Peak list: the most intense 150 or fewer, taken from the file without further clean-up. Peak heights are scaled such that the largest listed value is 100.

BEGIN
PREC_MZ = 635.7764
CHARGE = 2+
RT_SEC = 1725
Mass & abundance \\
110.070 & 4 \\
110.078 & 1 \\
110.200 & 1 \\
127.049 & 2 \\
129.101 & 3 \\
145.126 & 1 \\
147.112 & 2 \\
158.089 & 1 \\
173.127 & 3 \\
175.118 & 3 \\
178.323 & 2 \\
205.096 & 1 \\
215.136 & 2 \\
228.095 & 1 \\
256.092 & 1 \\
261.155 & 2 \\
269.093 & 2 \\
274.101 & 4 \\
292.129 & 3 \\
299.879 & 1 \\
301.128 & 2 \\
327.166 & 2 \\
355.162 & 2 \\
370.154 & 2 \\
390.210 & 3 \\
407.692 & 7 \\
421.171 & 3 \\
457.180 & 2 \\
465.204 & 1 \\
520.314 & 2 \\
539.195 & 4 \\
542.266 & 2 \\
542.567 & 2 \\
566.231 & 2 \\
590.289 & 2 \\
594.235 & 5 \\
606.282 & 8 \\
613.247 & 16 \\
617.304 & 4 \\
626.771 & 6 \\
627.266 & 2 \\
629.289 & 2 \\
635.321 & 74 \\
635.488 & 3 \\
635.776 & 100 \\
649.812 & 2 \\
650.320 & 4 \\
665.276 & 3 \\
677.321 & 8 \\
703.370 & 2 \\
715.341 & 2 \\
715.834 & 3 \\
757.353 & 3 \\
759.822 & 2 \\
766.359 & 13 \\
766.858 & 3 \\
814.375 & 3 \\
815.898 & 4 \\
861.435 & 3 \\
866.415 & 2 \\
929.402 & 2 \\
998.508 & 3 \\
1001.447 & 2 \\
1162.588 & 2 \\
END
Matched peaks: 635.776 (prec²⁺), 606.282 (y5), 677.321 (y6), 407.692 (y7²⁺), 626.771 (prec-H2O²⁺), 594.235 (b4), 110.070 (imm(H)), 814.375 (y7), 390.210 (y3), 665.276 (b5), 175.118 (y1), 929.402 (y8), 457.180 (b3), 465.204 (y8²⁺)
What it could be:
1) C[Nethylmaleimide]IDHASESQR, 99%
PTMs: N-ethylmaleimide on C1; Elemental formula: C50H79N17O20S; Backbone bonds with an ion: 6 of 9; Residues the ladder does not order: C1-I2, S6-E7, S8-Q9
Looks chimeric with: GDTVTMHYHGTLASNGNK (3+), giving 147.112 (y1), 261.155 (y2), 274.101 (b3), 590.289 (y6), 703.370 (y7), 861.435 (y9)

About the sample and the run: Organisms in this study: Yarrowia lipolytica and Rhodotorula toruloides. Conditions of this sample: strain: IFO0880; material: cells; method: label-free data-dependent acquisition, Orbitrap Fusion Lumos. The protease here was trypsin. Note that fragmentation was by HCD.